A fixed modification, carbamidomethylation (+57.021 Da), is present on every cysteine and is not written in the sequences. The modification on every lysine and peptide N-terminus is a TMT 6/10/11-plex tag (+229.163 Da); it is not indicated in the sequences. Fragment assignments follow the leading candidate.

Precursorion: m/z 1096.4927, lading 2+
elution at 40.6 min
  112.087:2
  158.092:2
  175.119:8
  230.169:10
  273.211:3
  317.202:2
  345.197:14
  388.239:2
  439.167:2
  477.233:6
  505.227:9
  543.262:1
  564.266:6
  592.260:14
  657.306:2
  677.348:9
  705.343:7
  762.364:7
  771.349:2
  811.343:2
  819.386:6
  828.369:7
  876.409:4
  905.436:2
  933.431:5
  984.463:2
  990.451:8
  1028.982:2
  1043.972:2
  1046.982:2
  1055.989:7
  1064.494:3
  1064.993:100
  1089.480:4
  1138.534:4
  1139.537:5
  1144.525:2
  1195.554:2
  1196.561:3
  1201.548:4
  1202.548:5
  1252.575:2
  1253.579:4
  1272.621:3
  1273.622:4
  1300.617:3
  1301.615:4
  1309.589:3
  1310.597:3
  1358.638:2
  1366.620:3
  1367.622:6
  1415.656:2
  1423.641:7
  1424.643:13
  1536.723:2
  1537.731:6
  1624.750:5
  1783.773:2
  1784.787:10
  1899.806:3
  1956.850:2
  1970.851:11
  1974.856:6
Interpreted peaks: 175.119 y1; 345.197 b1; 505.227 b2; 592.260 b3; 705.343 b4; 762.364 b5; 819.386 b6; 876.409 b7; 933.431 b8; 990.451 b9; 1144.525 b11; 1201.548 b12; 1300.617 b13; 158.092 y1-NH3; 543.262 y7-CH4SO; 657.306 y9-CH4SO; 771.349 y11-CH4SO; 828.369 y12-CH4SO; 984.463 y14-CH4SO; 1138.534 y16-CH4SO; 1195.554 y17-CH4SO; 1252.575 y18-CH4SO; 1366.620 y20-CH4SO; 1423.641 y21-CH4SO; 1536.723 y22-CH4SO; 317.202 a1; 477.233 a2; 564.266 a3; 677.348 a4; 905.436 a8; 1272.621 a13; 1064.494 parent-CH4SO^2; 112.087 imm R-NH3; 230.169 whole tag; 1139.537 y16-CH4SO 13C; 1196.561 y17-CH4SO 13C; 1202.548 b12 13C; 1273.622 a13 13C; 1301.615 b13 13C
Match: DCSLGGGGGPGGVGGGGGGGGGGM(+15.99)R
Certainty: very high
Precursor error: +0.5 ppm; Cleavages seen: 13 of 24; Species: Drosophila melanogaster; Precursor neutral mass: 2190.971 Da; Residues the ladder does not order: P10-G11, G14-M24

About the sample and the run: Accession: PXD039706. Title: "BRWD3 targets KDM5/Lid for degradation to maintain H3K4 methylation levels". Sample: Drosophila melanogaster. Sample details: material: embryos; time: 18-24 h after egg laying; extract: anti-HA immunoprecipitation; mixed conditions: BRWD3-HA IP and Oregon-R control IP, 3 replicates each. The digest was prepared with trypsin. Spectra were acquired by HCD fragmentation; the instrument was Orbitrap Fusion.